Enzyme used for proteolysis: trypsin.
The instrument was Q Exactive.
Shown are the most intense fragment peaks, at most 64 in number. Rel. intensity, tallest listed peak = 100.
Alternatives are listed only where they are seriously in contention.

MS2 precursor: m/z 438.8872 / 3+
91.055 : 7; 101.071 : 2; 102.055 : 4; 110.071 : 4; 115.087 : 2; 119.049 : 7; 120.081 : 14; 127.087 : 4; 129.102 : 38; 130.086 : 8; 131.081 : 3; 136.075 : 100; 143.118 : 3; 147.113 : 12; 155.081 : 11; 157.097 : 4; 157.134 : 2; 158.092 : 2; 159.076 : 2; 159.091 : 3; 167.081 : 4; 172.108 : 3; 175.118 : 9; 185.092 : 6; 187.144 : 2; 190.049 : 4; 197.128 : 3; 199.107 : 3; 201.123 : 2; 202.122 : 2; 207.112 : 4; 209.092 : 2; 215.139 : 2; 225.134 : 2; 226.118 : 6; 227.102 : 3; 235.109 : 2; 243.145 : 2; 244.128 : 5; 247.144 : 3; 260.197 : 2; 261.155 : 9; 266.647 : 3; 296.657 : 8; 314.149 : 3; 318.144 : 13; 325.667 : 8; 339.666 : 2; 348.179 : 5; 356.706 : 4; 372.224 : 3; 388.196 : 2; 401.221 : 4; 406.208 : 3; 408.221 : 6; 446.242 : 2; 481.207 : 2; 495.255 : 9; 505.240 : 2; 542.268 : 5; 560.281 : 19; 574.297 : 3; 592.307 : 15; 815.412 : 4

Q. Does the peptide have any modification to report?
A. No, none to report.

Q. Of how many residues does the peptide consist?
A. It contains 12 residues.

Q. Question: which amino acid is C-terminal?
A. Lysine, K.

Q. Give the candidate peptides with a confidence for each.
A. GGKPGYYPSFNK
Confidence: near certain

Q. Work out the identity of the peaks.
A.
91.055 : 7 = n/a; 101.071 : 2 = n/a; 102.055 : 4 = n/a; 110.071 : 4 = n/a; 115.087 : 2 = n/a; 119.049 : 7 = n/a; 120.081 : 14 = F immonium; 127.087 : 4 = internal-PG-CO; 129.102 : 38 = y1-H2O; 130.086 : 8 = y1-NH3; 131.081 : 3 = y2++; 136.075 : 100 = Y immonium; 143.118 : 3 = n/a; 147.113 : 12 = y1; 155.081 : 11 = internal-PG; 157.097 : 4 = internal-PS-CO; 157.134 : 2 = n/a; 158.092 : 2 = n/a; 159.076 : 2 = n/a; 159.091 : 3 = n/a; 167.081 : 4 = internal-PS-H2O; 172.108 : 3 = n/a; 175.118 : 9 = n/a; 185.092 : 6 = internal-PS; 187.144 : 2 = n/a; 190.049 : 4 = n/a; 197.128 : 3 = n/a; 199.107 : 3 = n/a; 201.123 : 2 = n/a; 202.122 : 2 = n/a; 207.112 : 4 = internal-SF-CO; 209.092 : 2 = n/a; 215.139 : 2 = n/a; 225.134 : 2 = b3-H2O; 226.118 : 6 = b3-NH3; 227.102 : 3 = n/a; 235.109 : 2 = internal-SF; 243.145 : 2 = b3; 244.128 : 5 = y2-NH3; 247.144 : 3 = n/a; 260.197 : 2 = n/a; 261.155 : 9 = y2; 266.647 : 3 = n/a; 296.657 : 8 = y5++; 314.149 : 3 = n/a; 318.144 : 13 = internal-PGY; 325.667 : 8 = n/a; 339.666 : 2 = n/a; 348.179 : 5 = n/a; 356.706 : 4 = n/a; 372.224 : 3 = n/a; 388.196 : 2 = n/a; 401.221 : 4 = n/a; 406.208 : 3 = n/a; 408.221 : 6 = y3; 446.242 : 2 = internal-KPGY; 481.207 : 2 = internal-PGYY; 495.255 : 9 = y4; 505.240 : 2 = n/a; 542.268 : 5 = b6-H2O; 560.281 : 19 = b6; 574.297 : 3 = y5-H2O; 592.307 : 15 = y5; 815.412 : 4 = n/a

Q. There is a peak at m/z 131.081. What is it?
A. The peak at m/z 131.081 is assigned to y2++, which represents the last 2 residues (NK), charge 2+.

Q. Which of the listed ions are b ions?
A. b3 and b6.

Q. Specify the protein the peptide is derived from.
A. Chlorophyll a-b binding protein, chloroplastic (PANT1444_LOCUS2378, A0A7S0E0K2), residues 57 to 68.

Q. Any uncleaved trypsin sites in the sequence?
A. There are none.